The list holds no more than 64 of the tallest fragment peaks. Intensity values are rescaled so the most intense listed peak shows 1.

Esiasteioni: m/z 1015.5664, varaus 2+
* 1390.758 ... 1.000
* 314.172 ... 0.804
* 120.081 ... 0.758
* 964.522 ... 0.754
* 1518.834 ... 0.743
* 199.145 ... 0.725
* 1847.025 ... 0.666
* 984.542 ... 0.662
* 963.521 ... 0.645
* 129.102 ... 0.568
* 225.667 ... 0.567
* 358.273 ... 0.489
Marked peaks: y10 = 963.521, y15 = 1390.758, y17 = 1518.834, b2 = 199.145, y1-18 = 129.102, int(VVD) = 314.172, Imm-F = 120.081, y10 isotope = 964.522
Likeliest peptide: VVVDVGAGSGILSLFAAQAGAK (60%)
Neutral mass: 2029.118 Da

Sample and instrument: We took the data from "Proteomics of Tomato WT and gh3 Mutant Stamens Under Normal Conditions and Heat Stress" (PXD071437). Species: Solanum lycopersicum. Sample conditions: strain: Micro-Tom; material: stamens from 10 mm floral buds. The protease used was trypsin. Mass spectrometer: Q Exactive.